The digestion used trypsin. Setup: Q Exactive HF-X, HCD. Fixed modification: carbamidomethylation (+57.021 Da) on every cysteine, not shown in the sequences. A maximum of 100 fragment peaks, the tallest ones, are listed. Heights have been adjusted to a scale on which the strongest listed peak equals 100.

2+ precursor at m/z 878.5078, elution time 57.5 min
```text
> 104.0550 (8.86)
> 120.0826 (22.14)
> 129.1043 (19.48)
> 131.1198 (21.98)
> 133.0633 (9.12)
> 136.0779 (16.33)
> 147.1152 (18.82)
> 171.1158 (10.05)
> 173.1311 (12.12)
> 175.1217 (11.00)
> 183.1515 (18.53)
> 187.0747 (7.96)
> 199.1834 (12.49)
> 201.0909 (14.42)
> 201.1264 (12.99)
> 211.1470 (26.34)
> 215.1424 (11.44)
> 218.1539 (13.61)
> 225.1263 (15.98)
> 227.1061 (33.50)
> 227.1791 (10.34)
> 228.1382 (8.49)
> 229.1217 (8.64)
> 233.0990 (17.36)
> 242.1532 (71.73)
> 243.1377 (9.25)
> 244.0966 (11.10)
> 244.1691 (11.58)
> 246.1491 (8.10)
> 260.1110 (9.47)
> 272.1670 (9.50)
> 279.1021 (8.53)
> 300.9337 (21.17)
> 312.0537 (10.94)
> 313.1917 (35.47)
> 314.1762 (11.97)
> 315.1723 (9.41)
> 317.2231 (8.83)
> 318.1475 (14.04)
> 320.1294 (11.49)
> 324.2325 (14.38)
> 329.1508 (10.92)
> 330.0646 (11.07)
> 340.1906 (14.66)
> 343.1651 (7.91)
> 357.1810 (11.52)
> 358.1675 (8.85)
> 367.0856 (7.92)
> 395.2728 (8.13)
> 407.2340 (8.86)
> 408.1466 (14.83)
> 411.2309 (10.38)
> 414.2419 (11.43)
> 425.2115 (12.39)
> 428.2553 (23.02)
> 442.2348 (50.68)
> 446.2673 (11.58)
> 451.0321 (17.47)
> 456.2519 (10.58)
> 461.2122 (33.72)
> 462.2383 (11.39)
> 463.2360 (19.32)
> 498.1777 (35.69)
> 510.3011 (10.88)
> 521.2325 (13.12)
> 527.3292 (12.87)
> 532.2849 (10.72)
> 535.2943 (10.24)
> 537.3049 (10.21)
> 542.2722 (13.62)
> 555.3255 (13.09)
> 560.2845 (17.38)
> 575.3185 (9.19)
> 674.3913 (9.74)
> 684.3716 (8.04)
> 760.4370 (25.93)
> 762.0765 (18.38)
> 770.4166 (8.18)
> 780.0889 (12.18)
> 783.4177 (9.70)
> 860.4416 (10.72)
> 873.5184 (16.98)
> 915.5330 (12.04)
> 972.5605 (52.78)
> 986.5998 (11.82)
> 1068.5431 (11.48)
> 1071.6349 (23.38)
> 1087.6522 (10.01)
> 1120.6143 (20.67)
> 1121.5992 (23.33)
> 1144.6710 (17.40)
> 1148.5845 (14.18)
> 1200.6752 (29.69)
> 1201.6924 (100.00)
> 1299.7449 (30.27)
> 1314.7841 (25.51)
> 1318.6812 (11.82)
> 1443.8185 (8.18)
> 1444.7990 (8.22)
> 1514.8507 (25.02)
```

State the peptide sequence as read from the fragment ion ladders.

The precursor's neutral mass is 1755.001 Da, given m/z 878.5078 and charge 2+.

The y ions, taken from the C-terminus, build up from water plus a proton (19.018):
y1 147.1152: +128.0974 = K
y2 218.1539: +71.0387 = A
y3 317.2231: +99.0692 = V
y4 446.2673: +129.0442 = E
y(n) 760.4370: +314.1697 = tentatively K + W, order unknown
y(n) 873.5184: +113.0814 = L/I
y(n) 986.5998: +113.0814 = L/I
y(n) 1087.6522: +101.0524 = T
y(n) 1144.6710: +57.0188 = G
y(n) 1201.6924: +57.0214 = G
y(n) 1314.7841: +113.0917 = L/I
y(n) 1443.8185: +129.0344 = E
y(n) 1514.8507: +71.0322 = A
Whole peptide (MH+) minus the last y ion: 241.16 = tentatively L/I + Q, order unknown

From a start of one proton (1.007), the b ions read from the N-terminal end:
b2 242.1532: +241.1459 = tentatively L/I + Q, order unknown
b3 313.1917: +71.0385 = A
b4 442.2348: +129.0431 = E
b5 555.3255: +113.0907 = L/I
b(n) 770.4166: +215.0911 = tentatively N + T, or Q + S, order unknown

The steps fix (241.1459 Da)AELGGTLL(314.1697 Da)EVAK, where a mass stands for residues that they leave open. Read L as L or I.

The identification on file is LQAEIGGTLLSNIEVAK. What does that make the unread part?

The gap of 241.1459 is LQ, calculated 241.143.
The gap of 314.1697 is SNI, calculated 314.159.
Whole peptide: calculated 1754.978 Da, measured 1755.001.

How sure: secure
Identified fragments:
129.1043	y1-H2O
147.1152	y1
201.1264	y2-NH3
218.1539	y2
225.1263	b2-NH3
228.1382	IGG internal
242.1532	b2
272.1670	GTL internal
313.1917	b3
314.1762	AEI internal
315.1723	LSN internal
317.2231	y3
329.1508	QAE internal
357.1810	NIE internal
414.2419	a4
425.2115	b4-NH3
428.2553	y4-H2O
442.2348	b4
446.2673	y4
456.2519	NIEV internal
527.3292	a5
537.3049	b5-H2O
555.3255	b5
760.4370	y7
770.4166	b8
873.5184	y8
986.5998	y9
1087.6522	y10
1144.6710	y11
1201.6924	y12
1314.7841	y13
1443.8185	y14
1514.8507	y15